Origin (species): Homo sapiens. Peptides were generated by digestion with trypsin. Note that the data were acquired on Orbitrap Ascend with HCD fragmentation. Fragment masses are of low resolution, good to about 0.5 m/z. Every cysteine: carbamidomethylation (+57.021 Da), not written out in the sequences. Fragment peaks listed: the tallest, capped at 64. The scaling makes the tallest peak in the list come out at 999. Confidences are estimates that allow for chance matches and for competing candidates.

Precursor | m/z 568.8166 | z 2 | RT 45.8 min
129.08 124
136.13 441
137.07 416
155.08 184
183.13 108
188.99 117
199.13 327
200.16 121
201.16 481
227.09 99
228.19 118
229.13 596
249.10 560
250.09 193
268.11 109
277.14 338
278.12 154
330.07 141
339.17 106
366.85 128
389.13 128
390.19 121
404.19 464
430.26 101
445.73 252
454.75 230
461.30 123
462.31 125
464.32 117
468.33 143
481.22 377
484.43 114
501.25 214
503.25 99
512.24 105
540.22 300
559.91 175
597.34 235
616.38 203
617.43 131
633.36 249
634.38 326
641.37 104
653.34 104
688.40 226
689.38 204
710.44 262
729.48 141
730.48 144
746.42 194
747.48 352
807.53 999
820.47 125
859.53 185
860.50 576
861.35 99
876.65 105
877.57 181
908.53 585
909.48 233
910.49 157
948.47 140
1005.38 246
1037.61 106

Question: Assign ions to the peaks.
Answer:
* 155.08 = y1 +K(+8)
* 268.11 = y2 +I
* 339.17 = y3 +A
* 468.33 = y4 +E
* 597.34 = y5 +E
* 710.44 = y6 +L
* 807.53 = y7 +P
* 404.19 = y7++
* 908.53 = y8 +T
* 454.75 = y8++
* 1037.61 = y9 +E
* 229.13 = b2 +VE
* 330.07 = b3 +T
* 540.22 = b5 +PL
* 201.16 = a2
* 641.37 = a6
* 559.91 = p-H2O++
* 909.48 = y8 13C

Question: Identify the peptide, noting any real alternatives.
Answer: VETPLEEAIK(+8)
Certainty: 0.99

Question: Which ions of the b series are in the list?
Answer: b2, b3 and b5.

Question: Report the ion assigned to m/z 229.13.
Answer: m/z 229.13 = b2; the first 2 residues (VE), charge 1+.

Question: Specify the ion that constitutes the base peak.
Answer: m/z 807.53 is assigned as y7, that is, the last 7 residues (PLEEAIK), charge 1+.